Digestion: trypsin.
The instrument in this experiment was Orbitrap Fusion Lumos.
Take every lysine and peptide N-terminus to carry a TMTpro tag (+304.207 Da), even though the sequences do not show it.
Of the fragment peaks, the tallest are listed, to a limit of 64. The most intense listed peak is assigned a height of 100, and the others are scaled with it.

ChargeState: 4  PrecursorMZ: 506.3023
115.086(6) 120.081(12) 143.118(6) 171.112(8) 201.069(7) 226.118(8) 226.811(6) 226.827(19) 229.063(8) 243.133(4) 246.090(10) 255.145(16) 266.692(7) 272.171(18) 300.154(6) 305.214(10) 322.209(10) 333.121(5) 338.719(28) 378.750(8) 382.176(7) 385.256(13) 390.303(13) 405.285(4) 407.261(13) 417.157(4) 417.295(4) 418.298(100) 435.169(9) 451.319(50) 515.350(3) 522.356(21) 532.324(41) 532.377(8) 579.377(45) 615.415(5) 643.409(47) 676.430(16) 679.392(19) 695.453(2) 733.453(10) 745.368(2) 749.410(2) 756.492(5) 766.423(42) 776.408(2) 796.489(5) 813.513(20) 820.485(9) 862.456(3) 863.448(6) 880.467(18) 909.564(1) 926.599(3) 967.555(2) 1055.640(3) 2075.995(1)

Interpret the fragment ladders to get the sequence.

Charge 4+ and m/z 506.3023 put the neutral mass of the precursor at 2021.180 Da.

The y series goes from the C-terminus, and its starting value is water plus a proton (19.018):
y1 451.319: +432.301 = K(+304.21)
y2 522.356: +71.037 = A
y3 579.377: +57.021 = G
y4 676.430: +97.053 = P
y5 733.453: +57.023 = G
y6 820.485: +87.032 = S
y7 967.555: +147.070 = F
Last y ion to whole peptide (MH+): 1054.63 = a gap that this step does not resolve

With a proton (1.007) as the starting point, the b ladder from the N-terminus reads:
b1 418.298: +417.291 = L/I with the terminal +304.21
b2 515.350: +97.052 = P
b3 643.409: +128.059 = Q
b4 756.492: +113.083 = L/I
b5 813.513: +57.021 = G
b6 926.599: +113.086 = L/I
b7 1055.640: +129.041 = E

The peptide matched here is LPQLGIEFSGPGAK; its mass is calculated as 2021.181 Da. The ladders do not distinguish L from I.

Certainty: secure
Identified fragments:
120.081 → imm. F
143.118 → internal LG-CO
171.112 → internal LG
226.118 → internal PQ
243.133 → internal IE
300.154 → internal GIE
305.214 → cleaved tag
338.719 → y4++
390.303 → a1+
418.298 → b1+
451.319 → y1+
515.350 → b2+
522.356 → y2+
579.377 → y3+
615.415 → a3+
643.409 → b3+
676.430 → y4+
733.453 → y5+
756.492 → b4+
796.489 → b5-NH3+
813.513 → b5+
820.485 → y6+
909.564 → b6-NH3+
926.599 → b6+
967.555 → y7+
1055.640 → b7+